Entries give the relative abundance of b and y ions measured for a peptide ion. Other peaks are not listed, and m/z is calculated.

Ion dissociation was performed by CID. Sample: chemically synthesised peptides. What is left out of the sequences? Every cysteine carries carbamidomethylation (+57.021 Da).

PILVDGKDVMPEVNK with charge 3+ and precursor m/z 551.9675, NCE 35
211.14	70	b2
261.16	20	y2
293.66	50	y5 2+
324.23	50	b3
359.18	10	y6 2+
360.22	20	y3
419.74	40	b8 2+
423.30	40	b4
466.23	20	y8 2+
469.27	50	b9 2+
489.27	20	y4
530.28	30	y9 2+
534.79	100	b10 2+
538.32	210	b5
558.79	120	y10 2+
586.32	310	y5
595.34	20	b6
616.30	70	y11 2+
647.84	60	b12 2+
665.84	110	y12 2+
697.37	50	b13 2+
717.36	130	y6
722.38	999	y13 2+
723.44	160	b7
754.39	30	b14 2+
778.92	70	y14 2+
816.43	40	y7
838.47	10	b8
931.46	40	y8
937.54	30	b9
1068.58	30	b10

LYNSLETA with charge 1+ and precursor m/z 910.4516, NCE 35
277.15	30	b2
391.20	60	b3
433.23	100	y4
478.23	80	b4
520.26	40	y5
591.31	460	b5
634.30	100	y6
720.36	999	b6
797.37	20	y7
821.40	779	b7

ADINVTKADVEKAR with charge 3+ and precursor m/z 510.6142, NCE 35
175.12	43	y1
187.07	64	b2
246.16	43	y2
300.16	43	b3
301.68	213	y5 2+
359.20	43	y6 2+
374.25	128	y3
394.72	106	y7 2+
414.20	64	b4
458.76	128	y8 2+
464.74	43	b9 2+
503.29	106	y4
558.82	744	y10 2+
602.36	106	y5
614.31	21	b6
615.84	999	y11 2+
672.39	765	y12 2+
678.36	21	b13 2+
717.39	106	y6
729.90	234	y13 2+
742.41	43	b7
788.43	255	y7
928.47	106	b9

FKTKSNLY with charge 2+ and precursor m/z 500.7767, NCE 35
182.08	150	y1
276.17	390	b2
295.17	60	y2
377.22	50	b3
410.24	450	b7 2+
427.24	130	y7 2+
505.31	10	b4
592.35	10	b5
624.34	90	y5
706.39	50	b6
725.38	999	y6
819.47	250	b7
853.48	20	y7

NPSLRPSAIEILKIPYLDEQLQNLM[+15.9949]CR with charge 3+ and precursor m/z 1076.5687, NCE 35
335.15	10	y2
468.77	30	b9 2+
475.73	10	y7 2+
482.18	50	y3
533.29	150	b10 2+
568.32	60	b5
589.83	80	b11 2+
595.27	120	y4
646.37	120	b12 2+
661.79	20	y10 2+
665.37	20	b6
709.31	90	y5
710.42	160	b13 2+
752.40	40	b7
766.96	999	b14 2+
799.87	20	y12 2+
815.49	50	b15 2+
823.44	60	b8
837.37	140	y6
848.40	130	y13 2+
897.02	70	b16 2+
904.94	80	y14 2+
936.53	90	b9
950.45	80	y7
953.56	100	b17 2+
968.98	50	y15 2+
1011.08	170	b18 2+
1025.53	30	y16 2+
1065.57	250	b10
1139.63	120	b20 2+
1178.65	200	b11
1196.17	100	b21 2+
1207.56	130	y9
1238.65	30	y20 2+
1260.20	50	b22 2+
1282.17	20	y21 2+
1291.74	340	b12
1317.22	40	b23 2+
1322.58	150	y10
1330.69	30	y22 2+
1373.76	100	b24 2+
1408.74	30	y23 2+
1419.83	110	b13
1435.67	60	y11
1447.28	30	b25 2+
1465.29	50	y24 2+
1527.29	20	b26 2+
1532.92	100	b14
1598.73	30	y12
1695.78	649	y13
1808.87	60	y14

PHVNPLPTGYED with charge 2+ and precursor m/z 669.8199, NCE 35
235.12	81	b2
263.09	54	y2
334.19	27	b3
378.21	27	b7 2+
426.15	40	y3
428.74	27	b8 2+
448.23	189	b4
457.25	54	b9 2+
483.17	67	y4
538.78	175	b10 2+
545.28	95	b5
584.22	203	y5
603.30	999	b11 2+
621.29	67	y11 2+
658.37	904	b6
681.27	837	y6
755.42	54	b7
794.36	54	y7
856.47	162	b8
891.41	216	y8
913.49	135	b9
1005.45	67	y9
1076.55	338	b10

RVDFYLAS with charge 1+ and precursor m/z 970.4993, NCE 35
371.20	420	b3
518.27	100	b4
600.30	10	y5
681.34	110	b5
794.42	170	b6
865.46	999	b7

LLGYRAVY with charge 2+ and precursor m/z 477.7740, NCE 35
182.08	160	y1
227.18	260	b2
281.15	10	y2
284.20	20	b3
364.69	10	y6 2+
387.24	130	b7 2+
421.23	40	y7 2+
447.26	10	b4
508.29	30	y4
603.36	10	b5
671.35	30	y5
674.40	20	b6
728.37	999	y6
773.47	330	b7
841.46	40	y7

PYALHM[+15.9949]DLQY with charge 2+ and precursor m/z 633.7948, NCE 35
261.12	20	b2
291.66	30	b5 2+
310.14	40	y2
332.16	60	b3
365.17	40	b6 2+
411.68	10	y6 2+
423.22	40	y3
445.24	20	b4
479.23	80	b8 2+
503.74	70	y8 2+
538.25	110	y4
543.26	999	b9 2+
582.30	120	b5
585.27	60	y9 2+
685.29	30	y5
729.34	20	b6
822.35	40	y6
844.37	50	b7
935.43	10	y7
957.45	140	b8
1006.47	70	y8
1085.51	30	b9